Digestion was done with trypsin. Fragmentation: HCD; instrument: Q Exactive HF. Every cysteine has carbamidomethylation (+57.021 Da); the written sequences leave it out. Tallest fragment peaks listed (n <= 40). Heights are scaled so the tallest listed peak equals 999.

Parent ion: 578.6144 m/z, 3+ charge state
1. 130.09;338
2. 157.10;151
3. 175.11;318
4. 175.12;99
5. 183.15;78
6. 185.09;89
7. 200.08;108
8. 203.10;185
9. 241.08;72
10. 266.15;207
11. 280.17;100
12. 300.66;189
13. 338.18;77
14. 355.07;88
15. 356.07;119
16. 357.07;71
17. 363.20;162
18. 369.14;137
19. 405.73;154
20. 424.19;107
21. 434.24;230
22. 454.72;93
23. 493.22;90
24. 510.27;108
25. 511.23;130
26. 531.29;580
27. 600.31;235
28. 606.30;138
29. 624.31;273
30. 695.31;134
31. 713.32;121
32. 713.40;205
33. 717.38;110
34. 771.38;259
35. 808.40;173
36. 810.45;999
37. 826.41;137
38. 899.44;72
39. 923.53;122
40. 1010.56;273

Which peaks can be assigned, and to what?
y1 175.12 | y3 363.20 | y4 434.24 | y5 531.29 | y5²⁺ 266.15 | y8²⁺ 454.72 | b2 203.10 | b7 713.32 | b8 826.41 | y6-H3PO4 600.31 | y6-H3PO4²⁺ 300.66 | y7-H3PO4 713.40 | y8-H3PO4 810.45 | y8-H3PO4²⁺ 405.73 | y9-H3PO4 923.53 | y10-H3PO4 1010.56 | y14-H3PO4²⁺ 717.38 | b2-H2O 185.09 | b7-H2O 695.31 | b8-H2O 808.40 | b10-NH3²⁺ 510.27 | a2 175.11 | HSL internal 338.18 | SQAH internal 424.19

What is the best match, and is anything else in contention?
TTSQAHSLPLS[Phospho]PASTR [confident, 99%]